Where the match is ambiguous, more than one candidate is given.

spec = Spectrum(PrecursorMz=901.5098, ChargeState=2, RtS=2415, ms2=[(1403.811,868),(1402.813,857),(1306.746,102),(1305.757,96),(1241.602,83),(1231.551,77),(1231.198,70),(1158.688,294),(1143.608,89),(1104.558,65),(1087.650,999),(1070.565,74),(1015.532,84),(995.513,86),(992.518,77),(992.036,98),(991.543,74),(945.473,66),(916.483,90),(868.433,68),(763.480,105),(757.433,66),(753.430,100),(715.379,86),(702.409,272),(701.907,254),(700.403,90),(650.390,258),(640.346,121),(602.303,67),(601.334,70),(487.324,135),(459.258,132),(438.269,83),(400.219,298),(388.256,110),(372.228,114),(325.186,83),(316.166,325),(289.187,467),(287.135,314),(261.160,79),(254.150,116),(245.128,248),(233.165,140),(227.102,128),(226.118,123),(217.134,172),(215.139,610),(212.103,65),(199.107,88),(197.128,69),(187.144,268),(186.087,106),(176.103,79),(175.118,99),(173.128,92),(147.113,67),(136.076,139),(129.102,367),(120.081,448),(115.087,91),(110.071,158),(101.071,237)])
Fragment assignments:
m/z 147.113: y1 +K
m/z 388.256: y3 +QL
m/z 487.324: y4 +V
m/z 650.390: y5 +Y
m/z 1087.650: y9
m/z 1158.688: y10 +A
m/z 1305.757: y11 +F
m/z 1402.813: y12 +P
m/z 701.907: y12 2+
m/z 215.139: b2 +IT
m/z 400.219: b4 +GQ
m/z 715.379: b7 +PFA
m/z 129.102: y1-H2O
m/z 197.128: b2-H2O
m/z 254.150: b3-H2O
m/z 187.144: a2
m/z 186.087: int GQ
m/z 212.103: int PN
m/z 217.134: int PF-CO
m/z 226.118: int QP
m/z 245.128: int PF
m/z 287.135: int TGQ
m/z 316.166: int PFA
m/z 325.186: int PNL
m/z 438.269: int PNLI
m/z 601.334: int PNLIY
m/z 640.346: int PFAPNL
m/z 700.403: int PNLIYV
m/z 101.071: Imm-Q
m/z 120.081: Imm-F
m/z 136.076: Imm-Y
m/z 702.409: y12 2+ 13C
m/z 1403.811: y12 13C
Match: ITGQPFAPNLIYVQLK
Reliability: strong, 90%
Mods: none; Elemental formula: C86H136N20O22; Calculated mass: 1801.0138 Da; Precursor error: -4.9 ppm; Cleavages seen: 9 of 15; Species: Akkermansia muciniphila

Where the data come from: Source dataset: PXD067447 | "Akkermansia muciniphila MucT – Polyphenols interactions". Species of origin: Akkermansia muciniphila ATCC BAA-835. Experimental condition: strain: MucT (ATCC BAA-835); material: cells; medium: basal medium; treatment: vehicle control; time: 21 h. Digestion: trypsin. Acquisition details: instrument Orbitrap Exploris 480, fragmentation HCD.